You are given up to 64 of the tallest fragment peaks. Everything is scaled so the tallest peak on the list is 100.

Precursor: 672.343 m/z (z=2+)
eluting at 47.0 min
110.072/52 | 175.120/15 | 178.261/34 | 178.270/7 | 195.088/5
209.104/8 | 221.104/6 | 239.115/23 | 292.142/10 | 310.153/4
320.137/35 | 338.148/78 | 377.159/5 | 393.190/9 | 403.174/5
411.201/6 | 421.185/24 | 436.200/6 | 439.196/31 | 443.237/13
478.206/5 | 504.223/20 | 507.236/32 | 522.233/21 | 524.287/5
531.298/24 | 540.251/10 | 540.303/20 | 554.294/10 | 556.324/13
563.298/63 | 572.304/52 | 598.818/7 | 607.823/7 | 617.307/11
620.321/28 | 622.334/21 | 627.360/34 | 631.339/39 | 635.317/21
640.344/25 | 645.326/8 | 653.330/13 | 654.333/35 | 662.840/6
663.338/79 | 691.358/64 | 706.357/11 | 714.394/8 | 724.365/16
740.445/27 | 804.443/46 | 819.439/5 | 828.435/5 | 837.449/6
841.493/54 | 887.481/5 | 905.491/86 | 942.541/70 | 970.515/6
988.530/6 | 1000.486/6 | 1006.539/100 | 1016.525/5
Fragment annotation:
  175.120 y1
  436.200 y3
  507.236 y4
  620.321 y5
  691.358 y6
  804.443 y7
  905.491 y8
  1006.539 y9
  572.304 y10++
  607.823 y11++
  338.148 b3
  439.196 b4
  653.330 b6
  724.365 b7
  837.449 b8
  443.237 y4-CH4SO
  556.324 y5-CH4SO
  627.360 y6-CH4SO
  740.445 y7-CH4SO
  841.493 y8-CH4SO
  887.481 y8-H2O
  942.541 y9-CH4SO
  988.530 y9-H2O
  540.303 y10-CH4SO++
  563.298 y10-H2O++
  598.818 y11-H2O++
  320.137 b3-H2O
  421.185 b4-H2O
  522.233 b5-H2O
  635.317 b6-H2O
  706.357 b7-H2O
  819.439 b8-H2O
  310.153 a3
  411.201 a4
  640.344 precursor-CH4SO++
  663.338 precursor-H2O++
  209.104 int. AH
  221.104 int. HT-H2O
  239.115 int. HT
  110.072 imm(H)
Candidate: EAHTTLAIAM(+15.99)NR
Posterior probability: 0.99
Elemental formula: C55H94N18O19S
Monoisotopic mass: 1342.6663 Da
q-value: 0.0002
Measured neutral mass: 1342.671 Da
Residues whose order the peaks leave open: M10-N11

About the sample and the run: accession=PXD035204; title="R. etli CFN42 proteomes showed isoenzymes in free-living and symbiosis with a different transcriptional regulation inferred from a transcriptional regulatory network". Sampled organism(s): Rhizobium etli CFN 42. Conditions of this sample: strain: CFN42; material: bacteroids from root nodules; setting: symbiosis with Phaseolus vulgaris; time: 18 days post-inoculation. The sample was digested using trypsin. Tandem mass spectra were obtained on LTQ by means of HCD fragmentation.